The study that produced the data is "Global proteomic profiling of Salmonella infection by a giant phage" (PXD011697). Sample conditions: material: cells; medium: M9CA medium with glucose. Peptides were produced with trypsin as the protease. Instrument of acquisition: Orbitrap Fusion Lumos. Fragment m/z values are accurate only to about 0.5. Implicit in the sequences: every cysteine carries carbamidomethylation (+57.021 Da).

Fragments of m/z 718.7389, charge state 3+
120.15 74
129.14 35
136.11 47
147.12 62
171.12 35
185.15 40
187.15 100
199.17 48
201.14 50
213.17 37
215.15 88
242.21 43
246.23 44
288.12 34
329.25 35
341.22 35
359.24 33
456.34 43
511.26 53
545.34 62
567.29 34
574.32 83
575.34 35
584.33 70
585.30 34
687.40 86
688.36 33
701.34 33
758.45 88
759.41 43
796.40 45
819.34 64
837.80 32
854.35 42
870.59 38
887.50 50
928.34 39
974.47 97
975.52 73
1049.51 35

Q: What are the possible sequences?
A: TLLQQPDLASLSEALSQLVK, probability 99%

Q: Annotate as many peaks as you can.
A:
  147.12 y(1)
  187.15 a(2)
  215.15 b(2)
  246.23 y(2)
  359.24 y(3)
  456.34 b(4)
  574.32 y(5)
  575.34 y(5) M+1
  584.33 b(5)
  585.30 b(5) M+1
  687.40 y(6)
  688.36 y(6) M+1
  758.45 y(7)
  759.41 y(7) M+1
  796.40 b(7)
  887.50 y(8)
  974.47 y(9)
  975.52 y(9) M+1

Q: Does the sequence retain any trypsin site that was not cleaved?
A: Missed sites: 0.

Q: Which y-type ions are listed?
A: y1, y2, y3, y5, y6, y7, y8 and y9.

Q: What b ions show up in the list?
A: b2, b4, b5 and b7.

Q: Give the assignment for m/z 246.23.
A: The peak at m/z 246.23 is assigned to y(2), which represents the last 2 residues (VK), charge 1+.